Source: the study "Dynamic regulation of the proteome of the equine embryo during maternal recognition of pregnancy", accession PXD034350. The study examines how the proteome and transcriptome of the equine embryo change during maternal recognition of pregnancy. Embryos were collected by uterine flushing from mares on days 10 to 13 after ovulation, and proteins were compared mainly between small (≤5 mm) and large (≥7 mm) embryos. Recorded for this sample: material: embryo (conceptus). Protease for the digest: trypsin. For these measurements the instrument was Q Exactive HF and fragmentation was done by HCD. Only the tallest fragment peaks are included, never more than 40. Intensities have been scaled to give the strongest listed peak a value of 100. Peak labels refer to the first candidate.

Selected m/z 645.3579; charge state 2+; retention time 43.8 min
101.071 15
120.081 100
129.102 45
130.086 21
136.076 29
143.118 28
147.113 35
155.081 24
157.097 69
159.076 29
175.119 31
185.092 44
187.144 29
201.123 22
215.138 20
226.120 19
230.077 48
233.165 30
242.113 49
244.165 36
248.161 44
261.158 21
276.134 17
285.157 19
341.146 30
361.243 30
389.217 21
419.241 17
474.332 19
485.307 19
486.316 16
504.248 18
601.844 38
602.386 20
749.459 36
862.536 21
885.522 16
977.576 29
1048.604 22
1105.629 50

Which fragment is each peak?
147.113 [y1+]; 248.161 [y2+]; 361.243 [y3+]; 474.332 [y4+]; 602.386 [y5+]; 749.459 [y6+]; 862.536 [y7+]; 977.576 [y8+]; 1048.604 [y9+]; 1105.629 [y10+]; 601.844 [y11++]; 185.092 [b2+]; 242.113 [b3+]; 129.102 [y1-H2O+]; 130.086 [y1-NH3+]; 157.097 [a2+]; 155.081 [internal PG]; 187.144 [internal LT-CO]; 215.138 [internal LT]; 226.120 [internal PGA]; 233.165 [internal LF-CO]; 261.158 [internal LF]; 276.134 [internal FQ]; 341.146 [internal PGAD]; 389.217 [internal LFQ]; 504.248 [internal DLFQ]; 101.071 [Imm-Q]; 120.081 [Imm-F]

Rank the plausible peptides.
SPGADLFQILTK (prob. 0.99)

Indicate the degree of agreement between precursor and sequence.
Referenced to the computed m/z of 645.3586, the error is -1.1 ppm.